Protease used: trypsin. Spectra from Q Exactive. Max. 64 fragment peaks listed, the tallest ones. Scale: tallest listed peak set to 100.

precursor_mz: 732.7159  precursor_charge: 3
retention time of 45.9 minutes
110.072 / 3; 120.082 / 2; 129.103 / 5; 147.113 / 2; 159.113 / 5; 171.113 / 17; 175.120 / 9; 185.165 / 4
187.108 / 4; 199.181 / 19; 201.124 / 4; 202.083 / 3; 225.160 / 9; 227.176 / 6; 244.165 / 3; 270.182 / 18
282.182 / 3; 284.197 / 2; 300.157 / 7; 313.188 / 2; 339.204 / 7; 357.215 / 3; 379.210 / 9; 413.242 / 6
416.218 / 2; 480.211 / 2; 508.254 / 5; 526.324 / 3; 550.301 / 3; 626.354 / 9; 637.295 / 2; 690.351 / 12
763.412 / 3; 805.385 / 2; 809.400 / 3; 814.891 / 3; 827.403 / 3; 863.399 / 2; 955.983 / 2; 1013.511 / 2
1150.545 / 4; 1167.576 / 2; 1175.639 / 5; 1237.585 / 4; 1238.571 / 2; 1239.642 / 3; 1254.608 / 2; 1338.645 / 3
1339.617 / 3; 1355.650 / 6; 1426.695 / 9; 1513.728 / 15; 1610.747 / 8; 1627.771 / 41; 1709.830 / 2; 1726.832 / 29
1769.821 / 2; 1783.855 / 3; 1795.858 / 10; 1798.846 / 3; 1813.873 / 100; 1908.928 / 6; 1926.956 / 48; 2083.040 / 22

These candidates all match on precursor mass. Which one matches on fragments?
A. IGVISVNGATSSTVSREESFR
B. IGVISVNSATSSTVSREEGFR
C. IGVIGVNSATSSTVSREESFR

B: IGVISVNSATSSTVSREEGFR. Per candidate, the matched b and y ions number 10 for A, 17 for B and 7 for C.

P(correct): 0.99
Marked peaks:
* 120.082 = imm(F)
* 159.113 = internal SV-CO
* 171.113 = b2
* 175.120 = y1
* 187.108 = internal SV
* 201.124 = internal IS
* 202.083 = internal NS
* 270.182 = b3
* 357.215 = internal GVIS
* 379.210 = y3
* 508.254 = y4
* 637.295 = y5
* 805.385 = y15-H2O++
* 863.399 = y7-NH3
* 1013.511 = y19++
* 1150.545 = y10-NH3
* 1167.576 = y10
* 1237.585 = y11-NH3
* 1254.608 = y11
* 1355.650 = y12
* 1426.695 = y13
* 1513.728 = y14
* 1610.747 = y15-NH3
* 1627.771 = y15
* 1726.832 = y16
* 1795.858 = y17-H2O
* 1813.873 = y17
* 1926.956 = y18
* 2083.040 = y20
Apparently also in the isolation window: IIGELIHPIAM(ox)DK/2 at m/z 733.41, with y1 147.113, b2 227.176, b3 284.197, b4 413.242, y4 480.211, b5 526.324, y6 690.351, y11 1239.642